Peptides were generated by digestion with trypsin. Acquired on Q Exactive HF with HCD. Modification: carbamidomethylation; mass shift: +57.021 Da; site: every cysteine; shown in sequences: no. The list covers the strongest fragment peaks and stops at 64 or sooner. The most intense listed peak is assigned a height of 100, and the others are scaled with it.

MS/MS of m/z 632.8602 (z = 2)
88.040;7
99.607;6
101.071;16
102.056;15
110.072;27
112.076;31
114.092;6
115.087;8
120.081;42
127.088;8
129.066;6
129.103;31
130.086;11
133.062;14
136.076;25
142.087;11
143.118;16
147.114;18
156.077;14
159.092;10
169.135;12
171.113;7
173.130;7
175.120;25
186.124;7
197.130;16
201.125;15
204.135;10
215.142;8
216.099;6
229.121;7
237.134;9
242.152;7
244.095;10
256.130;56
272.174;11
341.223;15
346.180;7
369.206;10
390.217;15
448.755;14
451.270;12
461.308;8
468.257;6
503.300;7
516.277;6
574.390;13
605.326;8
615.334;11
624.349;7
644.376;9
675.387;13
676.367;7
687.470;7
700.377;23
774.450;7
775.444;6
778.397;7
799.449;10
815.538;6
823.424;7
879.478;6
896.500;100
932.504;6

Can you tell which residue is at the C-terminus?
It is arginine (R).

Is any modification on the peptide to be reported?
Yes. Modification(s): formylation on the N-terminus.

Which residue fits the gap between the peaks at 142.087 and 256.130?
Difference 114.043, in line with asparagine (N) (residue mass 114.043).

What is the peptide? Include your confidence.
[Formyl]-LNIPVSQVNPR (very likely)

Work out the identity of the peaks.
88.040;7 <?>
99.607;6 <?>
101.071;16 <imm. Q>
102.056;15 <?>
110.072;27 <?>
112.076;31 <?>
114.092;6 <a1>
115.087;8 <?>
120.081;42 <?>
127.088;8 <?>
129.066;6 <?>
129.103;31 <?>
130.086;11 <?>
133.062;14 <?>
136.076;25 <?>
142.087;11 <b1>
143.118;16 <?>
147.114;18 <?>
156.077;14 <?>
159.092;10 <?>
169.135;12 <?>
171.113;7 <?>
173.130;7 <?>
175.120;25 <y1>
186.124;7 <?>
197.130;16 <?>
201.125;15 <?>
204.135;10 <?>
215.142;8 <?>
216.099;6 <?>
229.121;7 <?>
237.134;9 <?>
242.152;7 <?>
244.095;10 <?>
256.130;56 <b2>
272.174;11 <y2>
341.223;15 <a3>
346.180;7 <?>
369.206;10 <?>
390.217;15 <?>
448.755;14 <y8^2+>
451.270;12 <?>
461.308;8 <?>
468.257;6 <y4-17>
503.300;7 <?>
516.277;6 <?>
574.390;13 <?>
605.326;8 <?>
615.334;11 <?>
624.349;7 <p-17^2+>
644.376;9 <?>
675.387;13 <?>
676.367;7 <?>
687.470;7 <?>
700.377;23 <y6>
774.450;7 <?>
775.444;6 <?>
778.397;7 <?>
799.449;10 <y7>
815.538;6 <?>
823.424;7 <?>
879.478;6 <?>
896.500;100 <y8>
932.504;6 <?>

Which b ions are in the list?
b1 and b2.